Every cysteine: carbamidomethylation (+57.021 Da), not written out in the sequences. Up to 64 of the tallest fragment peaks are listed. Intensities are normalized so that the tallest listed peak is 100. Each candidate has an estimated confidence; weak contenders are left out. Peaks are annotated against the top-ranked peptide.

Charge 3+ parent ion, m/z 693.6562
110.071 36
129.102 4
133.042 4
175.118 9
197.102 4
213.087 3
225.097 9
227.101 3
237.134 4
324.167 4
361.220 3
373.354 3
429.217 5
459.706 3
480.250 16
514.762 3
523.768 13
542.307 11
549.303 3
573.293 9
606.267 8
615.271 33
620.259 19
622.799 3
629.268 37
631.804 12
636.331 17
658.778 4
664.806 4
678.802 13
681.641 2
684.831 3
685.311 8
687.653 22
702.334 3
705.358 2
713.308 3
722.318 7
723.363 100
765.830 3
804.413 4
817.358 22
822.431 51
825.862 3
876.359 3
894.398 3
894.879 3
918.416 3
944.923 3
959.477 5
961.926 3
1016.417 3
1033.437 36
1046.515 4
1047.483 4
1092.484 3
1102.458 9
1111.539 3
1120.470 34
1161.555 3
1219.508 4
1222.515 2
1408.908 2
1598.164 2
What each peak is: y7 = 723.363, y8 = 822.431, b11^2 = 629.268, immonium H = 110.071, b9 = 1033.437, b10 = 1120.470, b7 = 817.358, prec-H2O^3 = 687.653, b11-H2O^2 = 620.259, y6 = 636.331, y9^2 = 480.250, b12^2 = 678.802, y10^2 = 523.768, y12^2 = 631.804, b5 = 542.307, y1 = 175.118, int. SH = 225.097, b10-H2O = 1102.458, b6-NH3 = 685.311, b13^2 = 722.318, y9 = 959.477, b4 = 429.217, y8-H2O = 804.413, int. HV = 237.134, int. SHV = 324.167, immonium C(cam) = 133.042, int. SH-CO = 197.102, y10 = 1046.515, b6 = 702.334, b13-H2O^2 = 713.308, b14^2 = 765.830, y12-H2O^2 = 622.799, y10-H2O^2 = 514.762, b17-H2O^2 = 894.398, b8 = 918.416, y3 = 361.220, y15^2 = 825.862, y5 = 549.303, b8^2 = 459.706, b17-NH3^2 = 894.879, y18^2 = 961.926, b9-NH3 = 1016.417, y11 = 1161.555, y7-H2O = 705.358
Peptide: RASNICDTDSHVSSSTSVR (prob. 99%)
Elemental formula: C80H135N29O34S | Calculated monoisotopic mass: 2077.9447 Da | Mass error: +1.0 ppm | Bonds covered: 14 of 18 | Residues the ladder does not order: A2-N4, S15-T16, S17-V18

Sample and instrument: Conditions of this sample: run type: standard. Acquired with HCD fragmentation. Sample: chemically synthesised peptides.